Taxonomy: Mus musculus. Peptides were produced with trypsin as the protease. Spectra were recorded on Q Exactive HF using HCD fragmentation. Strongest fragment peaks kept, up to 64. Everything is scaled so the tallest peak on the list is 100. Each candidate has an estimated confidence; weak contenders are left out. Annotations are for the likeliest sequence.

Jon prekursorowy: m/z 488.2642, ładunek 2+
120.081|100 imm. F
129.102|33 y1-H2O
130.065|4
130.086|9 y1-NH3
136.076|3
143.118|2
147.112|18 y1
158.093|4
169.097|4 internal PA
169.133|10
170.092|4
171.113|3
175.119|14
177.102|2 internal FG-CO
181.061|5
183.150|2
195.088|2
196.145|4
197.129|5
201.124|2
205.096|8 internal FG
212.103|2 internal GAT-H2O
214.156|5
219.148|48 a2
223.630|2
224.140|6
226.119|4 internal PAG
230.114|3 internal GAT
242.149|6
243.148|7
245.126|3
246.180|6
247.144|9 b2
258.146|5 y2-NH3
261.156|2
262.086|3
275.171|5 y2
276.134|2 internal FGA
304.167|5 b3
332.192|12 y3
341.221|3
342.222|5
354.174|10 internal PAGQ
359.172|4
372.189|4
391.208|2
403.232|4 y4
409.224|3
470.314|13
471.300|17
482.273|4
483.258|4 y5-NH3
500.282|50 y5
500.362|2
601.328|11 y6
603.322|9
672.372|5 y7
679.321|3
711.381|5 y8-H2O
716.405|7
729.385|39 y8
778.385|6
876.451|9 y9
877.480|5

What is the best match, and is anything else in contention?
#1 VFGATPAGQK (confidence 99%)

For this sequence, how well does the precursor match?
We calculate m/z 488.2665, so the error is -4.8 ppm.

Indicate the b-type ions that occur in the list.
b2 and b3.

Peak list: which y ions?
y1, y2, y3, y4, y5, y6, y7, y8 and y9.